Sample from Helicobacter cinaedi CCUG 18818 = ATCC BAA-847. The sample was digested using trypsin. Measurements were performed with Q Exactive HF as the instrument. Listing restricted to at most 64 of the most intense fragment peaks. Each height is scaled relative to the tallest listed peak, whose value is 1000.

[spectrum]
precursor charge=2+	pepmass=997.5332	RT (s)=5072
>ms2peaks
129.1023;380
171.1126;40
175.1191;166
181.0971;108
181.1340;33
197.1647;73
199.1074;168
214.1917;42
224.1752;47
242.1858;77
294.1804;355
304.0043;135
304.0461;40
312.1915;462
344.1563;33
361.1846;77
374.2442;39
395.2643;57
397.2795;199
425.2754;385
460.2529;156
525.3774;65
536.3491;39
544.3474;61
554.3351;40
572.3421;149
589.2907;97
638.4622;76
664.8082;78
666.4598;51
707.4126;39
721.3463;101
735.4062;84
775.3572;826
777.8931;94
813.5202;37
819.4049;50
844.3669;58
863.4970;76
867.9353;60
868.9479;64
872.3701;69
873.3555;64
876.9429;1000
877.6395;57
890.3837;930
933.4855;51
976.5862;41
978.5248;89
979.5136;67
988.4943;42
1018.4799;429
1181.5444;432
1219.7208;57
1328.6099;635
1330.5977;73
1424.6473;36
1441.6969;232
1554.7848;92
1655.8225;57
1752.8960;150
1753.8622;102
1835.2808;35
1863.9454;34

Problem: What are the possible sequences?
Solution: KIPTLIFYKN(deam)GEEVGER
Certainty: very strong, 99%

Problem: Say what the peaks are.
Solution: 171.1126 (internal PT-CO), 175.1191 (y(1)), 181.0971 (internal PT-H2O), 199.1074 (internal PT), 214.1917 (a(2)), 224.1752 (b(2)-H2O), 242.1858 (b(2)), 294.1804 (internal IPT-H2O), 312.1915 (internal IPT), 344.1563 (y(3)-NH3), 361.1846 (y(3)), 374.2442 (internal LIF), 425.2754 (internal IPTL), 460.2529 (y(4)), 536.3491 (b(5)-NH3), 572.3421 (internal PTLIF), 589.2907 (y(5)), 638.4622 (a(6)), 664.8082 (y(11) 2+), 666.4598 (b(6)), 721.3463 (y(12) 2+), 735.4062 (internal PTLIFY), 775.3572 (y(7)), 777.8931 (y(13) 2+), 813.5202 (b(7)), 819.4049 (y(14)-H2O 2+), 867.9353 (y(15)-H2O 2+), 872.3701 (y(8)-H2O), 873.3555 (y(8)-NH3), 876.9429 (y(15) 2+), 890.3837 (y(8)), 933.4855 (y(16) 2+), 976.5862 (b(8)), 1018.4799 (y(9)), 1181.5444 (y(10)), 1328.6099 (y(11)), 1441.6969 (y(12)), 1554.7848 (y(13)), 1655.8225 (y(14)), 1752.8960 (y(15))

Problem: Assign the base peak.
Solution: m/z 876.9429 is due to y(15) 2+, that is, the last 15 residues (PTLIFYKNGEEVGER), charge 2+.